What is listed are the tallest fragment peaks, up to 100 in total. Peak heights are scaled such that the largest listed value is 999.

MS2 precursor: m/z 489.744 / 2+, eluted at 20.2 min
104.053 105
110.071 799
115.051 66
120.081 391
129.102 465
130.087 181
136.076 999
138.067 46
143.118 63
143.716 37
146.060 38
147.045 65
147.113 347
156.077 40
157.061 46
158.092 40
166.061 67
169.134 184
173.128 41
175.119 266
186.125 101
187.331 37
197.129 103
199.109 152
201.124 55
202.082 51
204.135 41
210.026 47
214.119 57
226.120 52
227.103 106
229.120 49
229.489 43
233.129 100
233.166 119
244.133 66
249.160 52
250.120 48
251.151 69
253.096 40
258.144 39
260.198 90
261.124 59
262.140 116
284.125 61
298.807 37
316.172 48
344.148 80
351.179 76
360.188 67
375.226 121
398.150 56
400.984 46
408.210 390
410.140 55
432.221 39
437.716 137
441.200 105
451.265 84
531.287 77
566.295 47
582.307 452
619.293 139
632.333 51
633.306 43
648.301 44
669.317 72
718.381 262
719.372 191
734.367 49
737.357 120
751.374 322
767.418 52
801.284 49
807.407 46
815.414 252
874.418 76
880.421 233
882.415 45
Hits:
  YPVEDIDK, probability 0.99
Chemical formula: C44H67N9O16
Calculated monoisotopic mass: 977.4706 Da
Share of listed intensity explained: 35%
Bonds covered: 6 of 7
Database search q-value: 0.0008
Residues the ladder does not order: E4-D5
Peak labels: 129.102: y1-H2O; 130.087: y1-NH3; 136.076: immonium Y; 147.113: y1; 233.129: a2; 244.133: y2-H2O; 261.124: b2; 262.140: y2; 344.148: int. VED; 360.188: b3; 375.226: y3; 408.210: y7(2+); 441.200: int. PVED; 619.293: y5; 815.414: y7

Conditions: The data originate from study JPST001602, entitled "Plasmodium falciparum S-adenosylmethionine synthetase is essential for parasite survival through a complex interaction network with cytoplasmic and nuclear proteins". The sample: organism: Plasmodium falciparum; strain: NF54; extract: streptavidin pull-down of biotinylated proteins; method: nanoLC-MS/MS Orbitrap Exploris 480 DDA positive mode. The peptides result from digestion with trypsin. Spectra were acquired by HCD fragmentation.